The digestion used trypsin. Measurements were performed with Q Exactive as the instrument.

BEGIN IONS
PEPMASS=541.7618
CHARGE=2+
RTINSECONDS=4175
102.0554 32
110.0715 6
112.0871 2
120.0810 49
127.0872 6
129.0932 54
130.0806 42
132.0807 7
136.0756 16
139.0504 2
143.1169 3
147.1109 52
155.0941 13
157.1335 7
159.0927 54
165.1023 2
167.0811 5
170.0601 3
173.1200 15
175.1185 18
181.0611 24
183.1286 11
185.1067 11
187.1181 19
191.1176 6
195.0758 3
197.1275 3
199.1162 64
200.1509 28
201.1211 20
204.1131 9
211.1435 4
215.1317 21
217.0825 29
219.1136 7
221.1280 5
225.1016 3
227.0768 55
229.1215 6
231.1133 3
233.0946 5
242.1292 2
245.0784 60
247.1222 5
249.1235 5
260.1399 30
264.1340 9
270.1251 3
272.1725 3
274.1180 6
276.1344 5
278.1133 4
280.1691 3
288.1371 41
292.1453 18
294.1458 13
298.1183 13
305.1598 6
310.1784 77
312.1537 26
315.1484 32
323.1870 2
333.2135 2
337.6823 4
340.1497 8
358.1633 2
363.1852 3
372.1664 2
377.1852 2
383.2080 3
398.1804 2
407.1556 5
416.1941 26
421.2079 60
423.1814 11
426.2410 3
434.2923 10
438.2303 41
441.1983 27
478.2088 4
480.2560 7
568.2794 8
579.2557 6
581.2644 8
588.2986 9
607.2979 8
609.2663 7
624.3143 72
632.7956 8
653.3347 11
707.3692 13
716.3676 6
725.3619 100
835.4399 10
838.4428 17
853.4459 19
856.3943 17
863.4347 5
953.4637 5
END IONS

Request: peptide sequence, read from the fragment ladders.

The uncharged mass of the precursor at m/z 541.7618 (2+) is 1081.509 Da.

y series, reading in from the C-terminus, initial value water plus a proton (19.018):
y1 147.1109: +128.0931 = K
y2 310.1784: +163.0675 = Y
y3 438.2303: +128.0519 = Q
y4 624.3143: +186.0840 = W
y5 725.3619: +101.0476 = T
y6 838.4428: +113.0809 = L/I
y7 953.4637: +115.0209 = D
Remainder from the last y ion to MH+: 129.05 = E

Beginning at a proton (1.007), read the b ions from the N-terminus:
b2 245.0784: +244.0711 = possibly D + E, or M(+15.99) + P (order not shown)
b3 358.1633: +113.0849 = L/I

EDITWQYK matches; calculated mass 1081.508 Da. The ladders do not distinguish L from I.

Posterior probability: 0.99
Peak identities: 102.06: a1, 136.08: immonium Y, 147.11: y1, 159.09: immonium W, 217.08: a2, 245.08: b2, 260.14: internal-TW-CO, 270.13: internal-TW-H2O, 288.14: internal-TW, 310.18: y2, 340.15: b3-H2O, 358.16: b3, 363.19: y5++, 398.18: internal-TWQ-H2O, 416.19: internal-TWQ, 421.21: y3-NH3, 438.23: y3, 441.20: b4-H2O, 478.21: internal-WQY, 579.26: internal-TWQY, 607.30: y4-NH3, 624.31: y4, 725.36: y5, 838.44: y6, 953.46: y7